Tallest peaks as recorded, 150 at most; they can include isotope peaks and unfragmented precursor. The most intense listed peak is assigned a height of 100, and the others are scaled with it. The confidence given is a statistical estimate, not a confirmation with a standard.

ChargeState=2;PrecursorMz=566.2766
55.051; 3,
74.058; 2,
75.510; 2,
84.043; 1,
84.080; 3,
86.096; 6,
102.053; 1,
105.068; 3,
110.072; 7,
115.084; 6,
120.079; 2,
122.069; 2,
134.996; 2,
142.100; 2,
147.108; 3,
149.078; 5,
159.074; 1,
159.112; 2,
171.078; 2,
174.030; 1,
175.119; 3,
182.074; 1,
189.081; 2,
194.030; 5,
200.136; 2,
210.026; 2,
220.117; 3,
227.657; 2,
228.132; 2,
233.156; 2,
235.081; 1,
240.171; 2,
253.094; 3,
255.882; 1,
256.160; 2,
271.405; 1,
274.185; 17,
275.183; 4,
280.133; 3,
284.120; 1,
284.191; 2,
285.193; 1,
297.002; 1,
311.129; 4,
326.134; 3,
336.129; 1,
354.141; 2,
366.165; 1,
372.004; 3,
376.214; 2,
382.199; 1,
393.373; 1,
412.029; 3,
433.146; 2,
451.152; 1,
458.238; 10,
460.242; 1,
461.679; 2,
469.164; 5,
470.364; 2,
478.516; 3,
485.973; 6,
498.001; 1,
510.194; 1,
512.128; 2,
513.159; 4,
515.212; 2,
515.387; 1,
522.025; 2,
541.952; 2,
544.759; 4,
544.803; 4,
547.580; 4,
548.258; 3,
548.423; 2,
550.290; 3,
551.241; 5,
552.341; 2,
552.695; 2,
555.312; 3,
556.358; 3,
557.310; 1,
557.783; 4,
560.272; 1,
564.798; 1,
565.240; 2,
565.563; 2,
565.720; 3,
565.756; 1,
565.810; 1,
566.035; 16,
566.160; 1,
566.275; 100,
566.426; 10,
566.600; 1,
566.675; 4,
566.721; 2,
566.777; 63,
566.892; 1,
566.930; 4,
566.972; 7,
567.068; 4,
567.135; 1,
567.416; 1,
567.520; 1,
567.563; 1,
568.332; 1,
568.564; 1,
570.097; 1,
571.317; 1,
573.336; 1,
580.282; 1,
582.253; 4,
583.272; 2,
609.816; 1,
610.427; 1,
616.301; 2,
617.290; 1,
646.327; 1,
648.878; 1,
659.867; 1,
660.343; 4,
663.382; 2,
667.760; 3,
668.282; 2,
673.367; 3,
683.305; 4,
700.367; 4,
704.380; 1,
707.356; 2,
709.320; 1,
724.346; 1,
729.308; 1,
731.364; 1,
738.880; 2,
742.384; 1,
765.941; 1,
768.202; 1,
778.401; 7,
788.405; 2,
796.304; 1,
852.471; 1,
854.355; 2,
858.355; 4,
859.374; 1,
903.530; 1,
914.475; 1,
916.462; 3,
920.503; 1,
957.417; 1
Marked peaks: 175.119 (y1 +R), 274.185 (y2 +V), 550.290 (y4 +FE), 663.382 (y5 +L), 778.401 (y6 +D), 458.238 (y7 2+ +H), 354.141 (b3 +[Formyl]-STH), 469.164 (b4 +D), 582.253 (b5 +L), 729.308 (b6 +F), 858.355 (b7 +E), 957.417 (b8 +V), 336.129 (b3-H2O), 451.152 (b4-H2O), 566.275 (prec 2+), 84.043 (imm(E-H2O)), 86.096 (imm(L/I)), 110.072 (imm(H)), 120.079 (imm(F))
Candidates:
1) [Formyl]-STHDLFEVR (likely, 65%)
2) S[Formyl]THDLFEVR (unlikely, 15%)
3) ST[Formyl]HDLFEVR (unlikely, 10%)
The fragments leave the site open.
Measured neutral mass: 1130.539 Da

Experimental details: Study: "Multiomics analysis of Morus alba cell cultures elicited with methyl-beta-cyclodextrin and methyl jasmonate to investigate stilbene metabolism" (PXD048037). The material is from Morus alba. Recorded for this sample: material: suspension culture cells; extract: total protein, phenol extraction, tryptic digest. Enzyme: trypsin. Setup: 6550 iFunnel Q-TOF LC/MS, CID.